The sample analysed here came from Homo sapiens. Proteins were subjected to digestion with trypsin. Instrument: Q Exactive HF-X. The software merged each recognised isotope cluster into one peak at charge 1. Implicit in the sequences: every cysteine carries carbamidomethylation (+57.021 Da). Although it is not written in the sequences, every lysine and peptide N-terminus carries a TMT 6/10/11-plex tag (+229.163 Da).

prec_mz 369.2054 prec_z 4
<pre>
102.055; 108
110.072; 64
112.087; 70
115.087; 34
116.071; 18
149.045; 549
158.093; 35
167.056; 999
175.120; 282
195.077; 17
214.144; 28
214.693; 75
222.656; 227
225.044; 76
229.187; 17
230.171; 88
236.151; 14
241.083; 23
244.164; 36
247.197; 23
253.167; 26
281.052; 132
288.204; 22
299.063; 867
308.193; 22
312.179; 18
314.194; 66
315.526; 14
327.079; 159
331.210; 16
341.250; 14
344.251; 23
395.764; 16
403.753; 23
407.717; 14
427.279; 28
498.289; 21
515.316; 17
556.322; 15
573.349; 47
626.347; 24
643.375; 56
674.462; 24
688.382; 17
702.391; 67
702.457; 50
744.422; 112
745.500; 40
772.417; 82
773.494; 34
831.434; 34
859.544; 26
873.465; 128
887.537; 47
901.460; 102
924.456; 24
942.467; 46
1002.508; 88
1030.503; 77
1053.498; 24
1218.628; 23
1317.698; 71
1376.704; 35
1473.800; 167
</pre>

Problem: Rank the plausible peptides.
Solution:
1) REQEEELRR, high, 99%

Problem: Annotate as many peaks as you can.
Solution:
- 175.120: y1
- 222.656: y3(2+)
- 1473.800: prec
- 873.465: a5
- 744.422: a4
- 102.055: imm. E
- 901.460: b5
- 1002.508: a6
- 230.171: tag ion
- 772.417: b4
- 1030.503: b6
- 112.087: imm. R-NH3
- 702.391: y5
- 314.194: y2-NH3
- 643.375: b3
- 573.349: y4
- 942.467: y7-NH3
- 158.093: y1-NH3
- 831.434: y6
- 214.144: y3-NH3(2+)
- 427.279: y3-NH3
- 626.347: b3-NH3
- 498.289: b2-NH3
- 515.316: b2
- 556.322: y4-NH3

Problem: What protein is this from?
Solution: Hepatoma-derived growth factor-related protein 2 (HDGFL2, Q7Z4V5), residues 333 to 341.

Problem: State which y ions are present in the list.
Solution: y1, y3, y4, y5 and y6.

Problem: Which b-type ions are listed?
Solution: b2, b3, b4, b5 and b6.

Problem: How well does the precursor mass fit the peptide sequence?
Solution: m/z (calc) = 369.2047; error = +1.8 ppm.